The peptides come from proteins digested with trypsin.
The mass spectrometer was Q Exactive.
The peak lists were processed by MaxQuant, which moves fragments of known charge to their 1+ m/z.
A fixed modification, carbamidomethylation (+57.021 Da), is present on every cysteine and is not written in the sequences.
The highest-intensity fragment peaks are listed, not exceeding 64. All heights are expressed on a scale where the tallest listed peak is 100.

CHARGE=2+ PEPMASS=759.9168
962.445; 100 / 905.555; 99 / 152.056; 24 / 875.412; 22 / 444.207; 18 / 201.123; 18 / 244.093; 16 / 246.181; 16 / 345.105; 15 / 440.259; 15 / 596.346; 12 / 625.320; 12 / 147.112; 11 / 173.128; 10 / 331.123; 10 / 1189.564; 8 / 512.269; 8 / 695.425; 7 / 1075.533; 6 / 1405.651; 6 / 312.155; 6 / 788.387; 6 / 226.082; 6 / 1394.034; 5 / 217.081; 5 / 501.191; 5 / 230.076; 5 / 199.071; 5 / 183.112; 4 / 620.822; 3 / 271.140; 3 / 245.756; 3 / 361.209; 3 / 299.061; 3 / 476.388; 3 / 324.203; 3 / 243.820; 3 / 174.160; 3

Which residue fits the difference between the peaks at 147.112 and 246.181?
The residue matching the gap of 99.069 is valine (V), residue mass 99.068.

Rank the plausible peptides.
GVNDDIPLVGVHGVK - very strong

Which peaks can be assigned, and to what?
905.555 (y(9)); 246.181 (y(2)); 345.105 (NDD internal); 440.259 (y(4)); 596.346 (y(6)); 147.112 (y(1)); 695.425 (y(7)); 501.191 (b(5)); 271.140 (b(3))